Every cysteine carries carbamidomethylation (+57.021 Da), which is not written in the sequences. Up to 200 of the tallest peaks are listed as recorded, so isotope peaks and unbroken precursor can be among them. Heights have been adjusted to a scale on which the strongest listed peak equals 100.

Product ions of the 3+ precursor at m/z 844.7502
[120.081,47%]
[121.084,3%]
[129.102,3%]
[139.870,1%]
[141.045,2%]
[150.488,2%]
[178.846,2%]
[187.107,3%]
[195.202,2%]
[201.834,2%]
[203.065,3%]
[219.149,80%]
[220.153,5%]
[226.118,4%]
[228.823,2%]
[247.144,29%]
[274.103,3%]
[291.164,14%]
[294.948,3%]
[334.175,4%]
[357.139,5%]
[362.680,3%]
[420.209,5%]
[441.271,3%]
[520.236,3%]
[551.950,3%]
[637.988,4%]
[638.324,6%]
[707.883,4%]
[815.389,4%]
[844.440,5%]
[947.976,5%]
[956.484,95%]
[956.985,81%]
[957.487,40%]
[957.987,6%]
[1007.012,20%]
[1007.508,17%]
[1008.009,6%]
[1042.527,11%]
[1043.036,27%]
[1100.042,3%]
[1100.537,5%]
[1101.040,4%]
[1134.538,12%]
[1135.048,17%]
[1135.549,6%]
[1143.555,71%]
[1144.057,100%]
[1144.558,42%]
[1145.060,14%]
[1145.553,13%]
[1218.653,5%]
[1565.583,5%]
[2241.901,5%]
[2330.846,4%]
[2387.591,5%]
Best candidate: FVSDATPQAEVYLRMYQLESGK (probable)
Precursor error: -3.1 ppm | Matched intensity: 86% | Source protein: TBC1 domain family member 7 (TBC1D7, Q9P0N9) | Precursor neutral mass: 2531.229 Da | Order not shown by the fragments: F1-V2, P7-L18, S20-K22
Peaks accounted for: 291.164 [y3] | 420.209 [y4] | 956.484 [y16++] | 1007.012 [y17++] | 1042.527 [y18++] | 1100.042 [y19++] | 1143.555 [y20++] | 247.144 [b2] | 334.175 [b3] | 520.236 [b5] | 129.102 [y1-H2O] | 187.107 [y2-NH3] | 947.976 [y16-NH3++] | 219.149 [a2] | 203.065 [internal-SD] | 226.118 [internal-PQ] | 274.103 [internal-SDA] | 120.081 [F immonium] | 121.084 [F immonium iso1] | 220.153 [a2 iso1] | 956.985 [y16++ iso1] | 957.487 [y16++ iso2] | 957.987 [y16++ iso3] | 1007.508 [y17++ iso1] | 1008.009 [y17++ iso2] | 1043.036 [y18++ iso1] | 1100.537 [y19++ iso1] | 1101.040 [y19++ iso2] | 1144.057 [y20++ iso1] | 1144.558 [y20++ iso2] | 1145.060 [y20++ iso3]

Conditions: This sample is of Homo sapiens origin. The proteins had been digested by trypsin. Fragmentation by HCD.